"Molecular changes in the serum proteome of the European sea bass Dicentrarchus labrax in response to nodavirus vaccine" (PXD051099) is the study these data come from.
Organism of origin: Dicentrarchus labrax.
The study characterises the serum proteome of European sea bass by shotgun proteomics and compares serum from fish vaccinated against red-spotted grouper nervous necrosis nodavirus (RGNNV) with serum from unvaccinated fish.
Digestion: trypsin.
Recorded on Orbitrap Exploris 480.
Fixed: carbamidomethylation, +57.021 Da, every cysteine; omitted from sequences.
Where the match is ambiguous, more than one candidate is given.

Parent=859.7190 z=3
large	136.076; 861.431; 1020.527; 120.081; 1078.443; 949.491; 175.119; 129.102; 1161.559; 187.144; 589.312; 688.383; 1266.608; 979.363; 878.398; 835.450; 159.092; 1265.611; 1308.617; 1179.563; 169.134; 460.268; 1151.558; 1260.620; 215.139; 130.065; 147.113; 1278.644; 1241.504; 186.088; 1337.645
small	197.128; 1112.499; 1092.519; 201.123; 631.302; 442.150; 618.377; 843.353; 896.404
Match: GCSHPGYYGVYANMANFVEWVR, near certain
Chemical formula: C117H161N31O32S2
Monoisotopic mass: 2576.1365 Da
Precursor error: -0.5 ppm
Bonds covered: 12 of 21
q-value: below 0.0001
Neutral mass: 2576.135 Da
Explained peaks: F immonium at 120.081; Y immonium at 136.076; W immonium at 159.092; y1 at 175.119; int. AN at 186.088; b4 at 442.150; y3 at 460.268; y4 at 589.312; y5 at 688.383; y6 at 835.450; y7 at 949.491; y8 at 1020.527; b10 at 1078.443; y9 at 1151.558; b11 at 1241.504; y10 at 1265.611; y10 iso1 at 1266.608